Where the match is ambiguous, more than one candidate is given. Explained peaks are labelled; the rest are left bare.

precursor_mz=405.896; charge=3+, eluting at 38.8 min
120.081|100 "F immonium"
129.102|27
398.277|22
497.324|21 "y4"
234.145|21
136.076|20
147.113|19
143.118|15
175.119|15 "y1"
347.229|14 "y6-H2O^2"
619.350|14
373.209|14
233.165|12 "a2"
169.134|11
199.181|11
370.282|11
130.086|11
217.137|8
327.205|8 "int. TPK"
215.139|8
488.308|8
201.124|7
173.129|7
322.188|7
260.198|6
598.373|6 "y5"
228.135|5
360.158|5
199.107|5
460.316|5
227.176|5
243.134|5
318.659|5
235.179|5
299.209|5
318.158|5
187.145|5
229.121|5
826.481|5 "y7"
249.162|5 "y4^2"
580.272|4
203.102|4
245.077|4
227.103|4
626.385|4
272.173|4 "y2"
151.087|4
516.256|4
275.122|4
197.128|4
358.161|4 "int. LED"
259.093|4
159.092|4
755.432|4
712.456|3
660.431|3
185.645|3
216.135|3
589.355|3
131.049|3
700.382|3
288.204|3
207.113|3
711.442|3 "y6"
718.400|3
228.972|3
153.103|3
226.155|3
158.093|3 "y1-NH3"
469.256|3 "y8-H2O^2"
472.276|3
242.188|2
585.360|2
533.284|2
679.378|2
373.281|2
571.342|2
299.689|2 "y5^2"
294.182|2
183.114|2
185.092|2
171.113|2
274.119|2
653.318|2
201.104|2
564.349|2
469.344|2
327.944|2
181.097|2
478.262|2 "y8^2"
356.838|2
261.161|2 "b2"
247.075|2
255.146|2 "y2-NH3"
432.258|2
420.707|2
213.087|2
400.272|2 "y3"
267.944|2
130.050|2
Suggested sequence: FLEDLTPKPR
Estimated confidence: 0.99
Other candidates: none found
Calculated mass: 1214.6659 Da | Share of listed intensity explained: 32%

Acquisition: Conditions of this sample: organism: Metallosphaera javensis; material: whole cells; treatment: none (host monoculture). The enzyme used for digestion was trypsin. Recorded with HCD fragmentation (instrument: Orbitrap Exploris 480).